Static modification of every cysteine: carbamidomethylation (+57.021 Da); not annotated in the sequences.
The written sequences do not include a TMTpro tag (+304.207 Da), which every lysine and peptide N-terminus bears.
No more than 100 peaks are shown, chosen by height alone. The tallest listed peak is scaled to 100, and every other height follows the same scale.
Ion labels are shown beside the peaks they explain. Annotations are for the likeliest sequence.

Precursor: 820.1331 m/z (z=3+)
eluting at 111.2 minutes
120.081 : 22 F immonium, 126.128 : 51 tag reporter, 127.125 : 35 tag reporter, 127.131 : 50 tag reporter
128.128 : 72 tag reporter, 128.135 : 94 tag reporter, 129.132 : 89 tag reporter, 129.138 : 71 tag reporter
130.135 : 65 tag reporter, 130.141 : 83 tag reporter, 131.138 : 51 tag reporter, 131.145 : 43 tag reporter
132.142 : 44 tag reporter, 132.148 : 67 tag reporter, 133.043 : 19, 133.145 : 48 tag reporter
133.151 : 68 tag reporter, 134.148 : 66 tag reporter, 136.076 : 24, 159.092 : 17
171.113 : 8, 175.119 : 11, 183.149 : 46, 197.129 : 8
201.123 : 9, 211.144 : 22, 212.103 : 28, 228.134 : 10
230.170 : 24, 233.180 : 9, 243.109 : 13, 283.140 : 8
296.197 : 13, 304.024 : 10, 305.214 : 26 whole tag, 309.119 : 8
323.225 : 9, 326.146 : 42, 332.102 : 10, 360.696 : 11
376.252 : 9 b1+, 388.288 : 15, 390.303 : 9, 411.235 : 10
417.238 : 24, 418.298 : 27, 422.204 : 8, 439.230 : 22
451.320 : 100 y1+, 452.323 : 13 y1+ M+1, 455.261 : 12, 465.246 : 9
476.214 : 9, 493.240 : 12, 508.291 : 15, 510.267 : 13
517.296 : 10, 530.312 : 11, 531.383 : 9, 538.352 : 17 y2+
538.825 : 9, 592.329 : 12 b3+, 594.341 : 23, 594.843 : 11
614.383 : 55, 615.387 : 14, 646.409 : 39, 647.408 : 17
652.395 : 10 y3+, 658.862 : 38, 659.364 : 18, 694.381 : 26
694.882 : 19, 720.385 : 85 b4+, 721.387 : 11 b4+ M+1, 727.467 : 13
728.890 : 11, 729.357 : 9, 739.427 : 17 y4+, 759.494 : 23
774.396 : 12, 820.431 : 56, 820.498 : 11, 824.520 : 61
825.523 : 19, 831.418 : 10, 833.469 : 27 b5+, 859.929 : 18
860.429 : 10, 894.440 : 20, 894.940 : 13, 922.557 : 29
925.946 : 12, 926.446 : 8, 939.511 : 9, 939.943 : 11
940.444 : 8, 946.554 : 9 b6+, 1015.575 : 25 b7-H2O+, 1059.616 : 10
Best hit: ASEQILSLVAQFQSNSK - almost certain
Mods: only the fixed ones
Elemental formula: C96[13C]14H182N24[15N]4O34
Mass error: +2.0 ppm
Cleavages seen: 9 of 16
From protein: Malonyl-CoA decarboxylase, mitochondrial (Mlycd, Q920F5)
Location: 475-491
Organism: Rattus norvegicus
Stretches of unproven order: S2-E3, S7-Q13

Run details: This sample is of Rattus norvegicus origin. The proteins underwent trypsin digestion. Acquired on Q Exactive HF with HCD.